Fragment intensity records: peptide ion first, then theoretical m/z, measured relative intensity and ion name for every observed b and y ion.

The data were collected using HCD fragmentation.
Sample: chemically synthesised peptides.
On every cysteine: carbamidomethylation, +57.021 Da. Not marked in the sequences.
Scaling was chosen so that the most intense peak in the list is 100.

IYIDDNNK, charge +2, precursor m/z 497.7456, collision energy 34
147.113 30 y1
261.156 18 y2
277.155 32 b2
375.199 22 y3
441.204 1 y7 2+
490.226 29 y4
605.253 58 y5
718.337 100 y6
734.336 8 b6
881.400 52 y7

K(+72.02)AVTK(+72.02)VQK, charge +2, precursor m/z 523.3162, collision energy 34
147.113 15 y1
272.160 53 b2
275.171 18 y2
336.700 1 b5 2+
338.205 1 y5 2+
371.229 38 b3
374.240 22 y3
387.740 1 y6 2+
472.277 10 b4
574.356 16 y4
672.393 7 b5
675.404 58 y5
771.461 3 b6
774.472 100 y6
845.509 60 y7

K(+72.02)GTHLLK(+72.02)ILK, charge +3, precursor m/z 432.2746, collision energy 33
147.113 100 y1
248.629 20 b4 2+
258.145 15 b2
260.197 73 y2
359.193 10 b3
373.281 40 y3
461.771 26 b7 2+
468.816 36 y7 2+
496.251 84 b4
547.850 25 y9 2+
573.397 63 y4
609.336 42 b5
686.481 71 y5
722.420 95 b6
799.565 53 y6
922.536 48 b7

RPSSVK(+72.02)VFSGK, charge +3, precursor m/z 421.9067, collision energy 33
147.113 27 y1
204.134 53 y2
219.621 2 y4 2+
254.161 11 b2
291.166 100 y3
341.193 5 b3
364.208 5 b6 2+
369.213 5 y6 2+
413.743 1 b7 2+
428.225 71 b4
438.235 92 y4
527.294 56 b5
537.303 69 y5
727.410 31 b6
737.419 25 y6
826.478 5 b7
836.488 1 y7